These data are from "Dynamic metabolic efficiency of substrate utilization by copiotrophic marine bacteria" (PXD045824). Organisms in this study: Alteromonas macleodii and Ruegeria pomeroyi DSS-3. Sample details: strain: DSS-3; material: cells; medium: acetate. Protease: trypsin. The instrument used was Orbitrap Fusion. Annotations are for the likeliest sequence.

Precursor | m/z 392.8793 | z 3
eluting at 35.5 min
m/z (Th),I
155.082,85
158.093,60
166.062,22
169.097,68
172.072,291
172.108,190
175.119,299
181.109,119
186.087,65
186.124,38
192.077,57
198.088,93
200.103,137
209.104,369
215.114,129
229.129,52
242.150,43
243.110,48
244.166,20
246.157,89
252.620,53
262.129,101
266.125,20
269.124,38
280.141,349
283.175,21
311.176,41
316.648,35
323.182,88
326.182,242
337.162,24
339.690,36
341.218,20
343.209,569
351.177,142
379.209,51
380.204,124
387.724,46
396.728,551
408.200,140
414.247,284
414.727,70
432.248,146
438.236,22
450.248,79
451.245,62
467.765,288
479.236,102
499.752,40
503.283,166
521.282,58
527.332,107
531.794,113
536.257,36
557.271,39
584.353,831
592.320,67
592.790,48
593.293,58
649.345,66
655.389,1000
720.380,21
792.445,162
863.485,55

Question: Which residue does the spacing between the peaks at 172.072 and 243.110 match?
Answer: Gap: 71.038 | Match: alanine (A) | Residue mass: 71.037

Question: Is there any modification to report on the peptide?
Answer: No, none to report.

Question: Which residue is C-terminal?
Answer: The residue is arginine (R).

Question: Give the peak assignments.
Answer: y1 = 175.119, y2 = 246.157, y3 = 343.209, y3 2+ = 172.108, y4 = 414.247, y5 = 527.332, y6 = 584.353, y7 = 655.389, y8 = 792.445, y8 2+ = 396.728, y9 = 863.485, y9 2+ = 432.248, y10 2+ = 467.765, y11 2+ = 503.283, y12 2+ = 531.794, b3 = 172.072, b4 = 243.110, y1-NH3 = 158.093, y2-NH3 = 229.129, y3-NH3 = 326.182, b7-H2O 2+ = 252.620, b9-H2O 2+ = 316.648, a4 = 215.114, internal-AP = 169.097, internal-AH-CO = 181.109, internal-GGA = 186.087, internal-GAA = 200.103, internal-AH = 209.104, internal-AGL = 242.150, internal-HAG = 266.125, internal-AAH = 280.141, internal-AHAG = 337.162, internal-AAAH = 351.177, internal-HAGL = 379.209

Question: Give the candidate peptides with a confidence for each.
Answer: GGGAAAHAGLAPAR (99%)